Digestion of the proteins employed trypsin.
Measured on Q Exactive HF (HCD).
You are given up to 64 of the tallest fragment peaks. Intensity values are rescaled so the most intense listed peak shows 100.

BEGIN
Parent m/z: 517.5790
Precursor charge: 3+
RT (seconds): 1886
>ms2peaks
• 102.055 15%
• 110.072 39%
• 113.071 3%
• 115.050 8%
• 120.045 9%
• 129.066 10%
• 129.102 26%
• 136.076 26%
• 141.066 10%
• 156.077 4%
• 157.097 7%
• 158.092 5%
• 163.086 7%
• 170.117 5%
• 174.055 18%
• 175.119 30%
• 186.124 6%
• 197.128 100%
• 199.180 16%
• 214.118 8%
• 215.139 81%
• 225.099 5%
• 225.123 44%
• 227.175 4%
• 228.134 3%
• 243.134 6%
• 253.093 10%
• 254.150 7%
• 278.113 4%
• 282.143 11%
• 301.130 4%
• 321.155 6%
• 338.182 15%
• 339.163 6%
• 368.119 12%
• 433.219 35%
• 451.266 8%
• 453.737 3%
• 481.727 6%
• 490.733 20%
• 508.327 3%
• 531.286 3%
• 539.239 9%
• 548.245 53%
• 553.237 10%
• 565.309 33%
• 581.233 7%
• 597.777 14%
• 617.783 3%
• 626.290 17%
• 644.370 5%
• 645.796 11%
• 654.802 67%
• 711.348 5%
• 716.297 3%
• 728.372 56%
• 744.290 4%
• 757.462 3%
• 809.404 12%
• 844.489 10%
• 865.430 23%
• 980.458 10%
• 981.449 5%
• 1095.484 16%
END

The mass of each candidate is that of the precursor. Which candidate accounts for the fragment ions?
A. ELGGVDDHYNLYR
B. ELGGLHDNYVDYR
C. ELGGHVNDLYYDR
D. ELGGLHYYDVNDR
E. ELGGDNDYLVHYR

Option A.

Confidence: near certain
Peak annotations:
| m/z | ion |
|---|---|
| 215.14 | a2 |
| 654.80 | y11++ |
| 728.37 | y5 |
| 548.25 | y8++ |
| 225.12 | b2-H2O |
| 110.07 | imm H |
| 433.22 | y6++ |
| 565.31 | y4 |
| 175.12 | y1 |
| 136.08 | imm Y |
| 129.10 | internal GV-CO |
| 865.43 | y6 |
| 490.73 | y7++ |
| 626.29 | y10++ |
| 1095.48 | y8 |
| 102.06 | a1 |
| 338.18 | y2 |
| 597.78 | y9++ |
| 368.12 | internal DDH |
| 645.80 | y11-H2O++ |
| 282.14 | b3-H2O |
| 253.09 | internal DH |
| 980.46 | y7 |
| 539.24 | y8-H2O++ |
| 214.12 | internal GGV |
| 451.27 | y3 |
| 115.05 | internal GG |
| 157.10 | internal GV |
| 321.16 | y2-NH3 |
| 339.16 | b4-H2O |
| 243.13 | b2 |
| 481.73 | y7-H2O++ |
| 225.10 | internal DH-CO |
| 158.09 | y1-NH3 |
| 711.35 | y12++ |
| 278.11 | internal YN |
| 301.13 | internal HY |
| 228.13 | internal NL |
| 617.78 | y10-NH3++ |